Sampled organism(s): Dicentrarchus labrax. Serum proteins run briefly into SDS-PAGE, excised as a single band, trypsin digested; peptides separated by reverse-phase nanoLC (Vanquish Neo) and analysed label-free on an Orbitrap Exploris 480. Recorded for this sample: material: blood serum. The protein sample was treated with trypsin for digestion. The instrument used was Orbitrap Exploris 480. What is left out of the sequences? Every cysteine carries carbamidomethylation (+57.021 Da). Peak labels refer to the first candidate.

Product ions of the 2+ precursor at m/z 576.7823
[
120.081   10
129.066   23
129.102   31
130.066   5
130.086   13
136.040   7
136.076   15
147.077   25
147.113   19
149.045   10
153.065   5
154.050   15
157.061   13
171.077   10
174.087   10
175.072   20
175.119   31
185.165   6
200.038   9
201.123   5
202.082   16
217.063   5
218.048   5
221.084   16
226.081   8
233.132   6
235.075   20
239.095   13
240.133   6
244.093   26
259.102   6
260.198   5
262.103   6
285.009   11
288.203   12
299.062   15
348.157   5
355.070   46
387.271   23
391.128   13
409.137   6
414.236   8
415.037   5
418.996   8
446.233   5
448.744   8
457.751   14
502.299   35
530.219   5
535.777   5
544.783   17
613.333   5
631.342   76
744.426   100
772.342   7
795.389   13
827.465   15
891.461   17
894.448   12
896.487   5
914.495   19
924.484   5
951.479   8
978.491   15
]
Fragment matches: 175.119 -> y1 +R; 288.203 -> y2 +L; 387.271 -> y3 +V; 502.299 -> y4 +D; 631.342 -> y5 +E; 744.426 -> y6 +L; 891.461 -> y7 +M[Oxidation]; 446.233 -> y7^2+; 978.491 -> y8 +S; 175.072 -> b2 +SS; 262.103 -> b3 +S; 409.137 -> b4 +M[Oxidation]; 613.333 -> y5-H2O; 827.465 -> y7-CH4SO; 414.236 -> y7-CH4SO^2+; 914.495 -> y8-CH4SO; 157.061 -> b2-H2O; 244.093 -> b3-H2O; 391.128 -> b4-H2O; 147.077 -> a2; 544.783 -> parent-CH4SO^2+; 217.063 -> internal SM[Oxidation]-H2O; 235.075 -> internal SM[Oxidation]; 348.157 -> internal SM[Oxidation]L
Sequence: SSSM[Oxidation]LEDVLR
Estimated confidence: 0.99
Modifications: oxidation on M4 | Formula: C46H81N13O19S | Observed mass: 1151.550 Da